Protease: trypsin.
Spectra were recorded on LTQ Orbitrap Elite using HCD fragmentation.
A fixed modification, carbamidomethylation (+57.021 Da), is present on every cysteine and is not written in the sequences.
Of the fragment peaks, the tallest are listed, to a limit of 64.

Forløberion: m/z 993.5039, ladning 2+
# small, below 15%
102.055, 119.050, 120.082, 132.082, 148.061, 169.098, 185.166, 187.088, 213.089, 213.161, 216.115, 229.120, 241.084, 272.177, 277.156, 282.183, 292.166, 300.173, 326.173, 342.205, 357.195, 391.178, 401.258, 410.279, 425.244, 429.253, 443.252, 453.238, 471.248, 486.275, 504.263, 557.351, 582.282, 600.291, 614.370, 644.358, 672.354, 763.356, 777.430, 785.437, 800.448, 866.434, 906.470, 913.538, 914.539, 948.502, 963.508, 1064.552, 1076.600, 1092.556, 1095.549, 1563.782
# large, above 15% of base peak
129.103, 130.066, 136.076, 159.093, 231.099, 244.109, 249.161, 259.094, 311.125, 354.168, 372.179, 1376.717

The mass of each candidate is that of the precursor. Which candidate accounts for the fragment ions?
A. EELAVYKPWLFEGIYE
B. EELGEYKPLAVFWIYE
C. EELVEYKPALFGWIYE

C fits best. The counts of b and y ions that match are 5 for A, 5 for B and 9 for C.

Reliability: 99%
Ions assigned: 148.061 y1, 311.125 y2, 1095.549 y9, 259.094 b2, 372.179 b3, 471.248 b4, 600.291 b5, 763.356 b6, 1376.717 b12, 241.084 b2-H2O, 354.168 b3-H2O, 453.238 b4-H2O, 582.282 b5-H2O, 102.055 a1, 231.099 a2, 443.252 a4, 169.098 int(PA), 185.166 int(LV-CO), 213.161 int(LV), 216.115 int(GW-CO), 229.120 int(VE), 244.109 int(GW), 249.161 int(IY-CO), 272.177 int(WI-CO), 277.156 int(IY), 282.183 int(PAL), 292.166 int(YK), 300.173 int(WI), 342.205 int(ELV), 357.195 int(GWI), 391.178 int(FGW), 410.279 int(KPAL), 429.253 int(PALF), 486.275 int(PALFG), 504.263 int(LFGW), 672.354 int(PALFGW), 120.082 F immonium, 136.076 Y immonium, 159.093 W immonium